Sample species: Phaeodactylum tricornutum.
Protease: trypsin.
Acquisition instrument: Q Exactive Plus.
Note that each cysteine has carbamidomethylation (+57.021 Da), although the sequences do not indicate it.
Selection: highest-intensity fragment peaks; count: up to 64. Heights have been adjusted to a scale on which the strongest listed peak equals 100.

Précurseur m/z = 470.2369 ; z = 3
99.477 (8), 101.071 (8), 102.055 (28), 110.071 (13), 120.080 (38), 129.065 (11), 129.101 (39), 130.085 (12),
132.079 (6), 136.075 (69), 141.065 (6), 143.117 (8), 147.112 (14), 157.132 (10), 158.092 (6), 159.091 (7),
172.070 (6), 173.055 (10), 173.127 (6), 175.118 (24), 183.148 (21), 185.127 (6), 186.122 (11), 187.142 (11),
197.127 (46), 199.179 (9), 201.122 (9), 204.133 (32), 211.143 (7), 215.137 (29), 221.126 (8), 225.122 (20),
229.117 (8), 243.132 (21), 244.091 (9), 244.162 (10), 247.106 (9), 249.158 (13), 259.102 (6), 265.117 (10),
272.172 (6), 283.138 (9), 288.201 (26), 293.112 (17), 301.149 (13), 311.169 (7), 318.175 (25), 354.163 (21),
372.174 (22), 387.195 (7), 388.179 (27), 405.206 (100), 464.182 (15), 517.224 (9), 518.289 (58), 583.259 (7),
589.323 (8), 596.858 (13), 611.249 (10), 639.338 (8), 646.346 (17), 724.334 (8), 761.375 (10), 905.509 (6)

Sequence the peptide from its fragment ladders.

Precursor neutral mass is 1407.689 Da (m/z 470.2369, charge state 3+).

y ions read from the C-terminal end; the starting point is water plus a proton (19.018):
y1 147.112: +128.094 = K
y2 204.133: +57.021 = G
y3 318.175: +114.042 = N
y4 405.206: +87.031 = S
y5 518.289: +113.083 = L/I
y6 589.323: +71.034 = A
y7 646.346: +57.023 = G
y8 761.375: +115.029 = D
MH+ minus the last y ion: 647.32 = an open gap

b-ion series, N-terminus onward, starting at 1.007 (a proton):
b2 243.132: +242.125 = a gap, perhaps E + L/I, or K + N
b3 372.174: +129.042 = E

Across the two ladders, b 372.174 to the complement of y 761.375: 276.15 = a gap, perhaps L/I + Y

The steps fix [242.125 Da]E[276.15 Da]DGALSNGK, where a mass stands for residues that they leave open. Each L may be isoleucine.

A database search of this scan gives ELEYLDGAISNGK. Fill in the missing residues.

- EL: calculated 242.127, observed 242.125
- YL: calculated 276.147, observed 276.15
Peptide mass: 1407.688 Da (calculated).

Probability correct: 0.99
Peak labels: 101.07 [int(GA-CO)] | 102.06 [a1] | 129.07 [int(GA)] | 129.10 [y1-H2O] | 130.09 [y1-NH3] | 136.08 [Imm-Y] | 147.11 [y1] | 157.13 [int(AI-CO)] | 172.07 [int(NG)] | 173.06 [int(DG)] | 173.13 [int(IS-CO)] | 185.13 [int(AI)] | 186.12 [y2-H2O] | 201.12 [int(IS)] | 204.13 [y2] | 215.14 [a2] | 225.12 [b2-H2O] | 229.12 [int(LD)] | 243.13 [b2] | 244.09 [int(DGA)] | 259.10 [int(SNG)] | 265.12 [int(EY-CO)] | 293.11 [int(EY)] | 301.15 [y3-NH3] | 318.18 [y3] | 354.16 [b3-H2O] | 372.17 [b3] | 387.20 [y4-H2O] | 388.18 [y4-NH3] | 405.21 [y4] | 517.22 [b4-H2O] | 518.29 [y5] | 589.32 [y6] | 646.35 [y7] | 761.38 [y8]